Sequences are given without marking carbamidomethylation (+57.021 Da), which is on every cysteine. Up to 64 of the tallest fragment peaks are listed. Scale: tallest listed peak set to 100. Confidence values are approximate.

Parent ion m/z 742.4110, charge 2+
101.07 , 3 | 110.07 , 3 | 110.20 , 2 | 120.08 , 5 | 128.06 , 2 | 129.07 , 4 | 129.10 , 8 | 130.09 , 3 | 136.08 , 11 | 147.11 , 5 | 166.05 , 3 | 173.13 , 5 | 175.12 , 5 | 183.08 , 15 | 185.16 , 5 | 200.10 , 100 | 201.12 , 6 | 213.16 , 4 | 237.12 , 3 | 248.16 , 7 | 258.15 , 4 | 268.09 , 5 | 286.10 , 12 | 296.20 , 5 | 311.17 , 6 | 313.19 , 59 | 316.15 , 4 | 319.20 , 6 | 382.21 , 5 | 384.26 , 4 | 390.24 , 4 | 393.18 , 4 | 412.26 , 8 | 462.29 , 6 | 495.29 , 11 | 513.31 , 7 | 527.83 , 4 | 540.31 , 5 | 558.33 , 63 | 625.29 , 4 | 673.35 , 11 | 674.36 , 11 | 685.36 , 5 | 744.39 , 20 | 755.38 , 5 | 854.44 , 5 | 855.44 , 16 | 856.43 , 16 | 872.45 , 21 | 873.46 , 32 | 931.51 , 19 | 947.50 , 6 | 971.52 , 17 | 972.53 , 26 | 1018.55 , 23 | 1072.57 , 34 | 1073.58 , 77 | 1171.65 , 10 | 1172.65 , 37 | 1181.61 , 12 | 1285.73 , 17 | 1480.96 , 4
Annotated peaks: 147.11 -> y1 +K; 248.16 -> y2 +T; 319.20 -> y3 +A; 390.24 -> y4 +A; 558.33 -> y6 +PA; 673.35 -> y7 +D; 744.39 -> y8 +A; 872.45 -> y9 +Q; 971.52 -> y10 +V; 1072.57 -> y11 +T; 1171.65 -> y12 +V; 200.10 -> b2 +AQ; 313.19 -> b3 +L; 412.26 -> b4 +V; 513.31 -> b5 +T; 129.10 -> y1-H2O; 130.09 -> y1-NH3; 540.31 -> y6-H2O; 854.44 -> y9-H2O; 183.08 -> b2-NH3; 495.29 -> b5-H2O; 384.26 -> a4; 173.13 -> internal-VT-CO; 185.16 -> internal-LV-CO; 201.12 -> internal-VT; 213.16 -> internal-LV; 311.17 -> internal-PAAA; 101.07 -> immonium Q
Leading candidate: AQLVTVQADPAAATK [almost certain, 99%]
Mods: none
Calculated monoisotopic mass: 1482.8042 Da
Error: +2.2 ppm
Cleavages seen: 12 of 14
Protein's organism: Toxoplasma gondii
Measured neutral mass: 1482.807 Da

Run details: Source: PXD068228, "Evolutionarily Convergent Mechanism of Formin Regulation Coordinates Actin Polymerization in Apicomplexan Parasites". Taxon: Toxoplasma gondii ME49. Experimental condition: strain: ME49; extract: in-gel tryptic digest. The protease used was trypsin. Acquisition instrument: Orbitrap Eclipse.